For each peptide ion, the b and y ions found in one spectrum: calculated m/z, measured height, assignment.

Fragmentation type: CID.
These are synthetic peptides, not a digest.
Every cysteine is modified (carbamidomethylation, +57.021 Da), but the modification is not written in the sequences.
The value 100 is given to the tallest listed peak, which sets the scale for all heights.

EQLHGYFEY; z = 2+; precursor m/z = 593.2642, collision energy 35
182.08	58	y1
258.11	3	b2
311.12	26	y2
438.21	11	b7^2
458.19	40	y3
502.73	88	b8^2
508.25	8	b4
528.74	3	y8^2
678.28	7	y5
728.34	25	b6
815.34	4	y6
875.40	53	b7
928.42	11	y7
1004.45	100	b8

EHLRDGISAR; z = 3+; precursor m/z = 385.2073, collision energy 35
167.10	4	y3^2
175.12	6	y1
223.64	4	y4^2
246.16	8	y2
267.11	4	b2
268.65	3	b4^2
333.19	90	y3
387.71	36	y7^2
411.22	3	b7^2
444.26	100	y8^2
446.27	17	y4
503.29	14	y5
512.79	1	y9^2
618.32	6	y6

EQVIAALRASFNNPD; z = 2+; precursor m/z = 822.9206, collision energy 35
231.10	8	y2
258.11	4	b2
345.14	16	y3
357.18	8	b3
441.26	3	b8^2
459.18	14	y4
460.71	3	y8^2
470.26	7	b4
517.26	13	y9^2
541.30	7	b5
552.78	7	y10^2
588.29	4	y11^2
593.83	14	b11^2
606.25	49	y5
612.34	13	b6
644.84	5	y12^2
650.85	7	b12^2
693.28	45	y6
694.37	18	y13^2
707.88	33	b13^2
725.42	18	b7
756.40	25	b14^2
758.40	18	y14^2
764.32	45	y7
881.52	51	b8
920.42	53	y8
952.56	62	b9
1033.51	49	y9
1039.59	100	b10
1104.54	36	y10
1175.58	45	y11
1186.66	45	b11
1288.66	21	y12
1300.70	39	b12
1387.73	9	y13
1414.74	92	b13

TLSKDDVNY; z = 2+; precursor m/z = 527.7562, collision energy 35
182.08	13	y1
215.14	28	b2
296.12	18	y2
302.17	2	b3
395.19	2	y3
430.27	2	b4
437.22	18	b8^2
477.23	1	y8^2
510.22	19	y4
545.29	2	b5
660.32	4	b6
753.34	3	y6
759.39	31	b7
840.37	100	y7
873.43	38	b8

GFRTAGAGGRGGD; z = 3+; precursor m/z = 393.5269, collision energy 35
134.04	2	y1
205.10	2	b2
231.63	4	b4^2
248.09	1	y3
259.62	57	y6^2
267.15	5	b5^2
295.14	28	y7^2
295.66	11	b6^2
323.65	23	y8^2
331.17	38	b7^2
359.69	10	b8^2
361.20	4	b3
404.19	2	y4
461.21	25	y5
462.25	8	b4
466.25	4	b10^2
487.74	26	y11^2
494.76	1	b11^2
518.23	100	y6
523.27	9	b12^2
533.28	21	b5
589.27	5	y7
590.30	18	b6
646.29	7	y8
661.34	22	b7